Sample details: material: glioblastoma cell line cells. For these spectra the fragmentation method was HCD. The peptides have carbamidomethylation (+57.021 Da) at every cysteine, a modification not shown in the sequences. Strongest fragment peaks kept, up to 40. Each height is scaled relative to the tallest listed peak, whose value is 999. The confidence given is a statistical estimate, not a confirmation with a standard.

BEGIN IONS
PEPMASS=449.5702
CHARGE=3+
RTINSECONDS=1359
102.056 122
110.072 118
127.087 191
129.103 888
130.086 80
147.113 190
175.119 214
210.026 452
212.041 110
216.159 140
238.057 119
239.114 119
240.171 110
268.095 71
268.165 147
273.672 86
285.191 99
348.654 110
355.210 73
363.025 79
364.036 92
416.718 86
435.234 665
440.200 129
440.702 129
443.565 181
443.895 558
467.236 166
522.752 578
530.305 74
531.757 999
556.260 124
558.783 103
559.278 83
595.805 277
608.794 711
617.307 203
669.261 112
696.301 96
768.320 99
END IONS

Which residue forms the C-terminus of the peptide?
Arginine, symbol R.

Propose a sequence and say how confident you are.
#1 (carb)-LKEEEEDKKR, secure

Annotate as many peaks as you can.
immonium E at 102.056, a1 at 129.103, y1 at 175.119, y3++ at 216.159, b2-NH3 at 268.165, y4++ at 273.672, b2 at 285.191, precursor-H2O+++ at 443.565, precursor-NH3+++ at 443.895, y7++ at 467.236, b8++ at 522.752, y8++ at 531.757, y9++ at 595.805

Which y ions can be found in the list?
y1, y3, y4, y7, y8 and y9.

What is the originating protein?
Calreticulin (CALR, P27797), residues 367 to 376.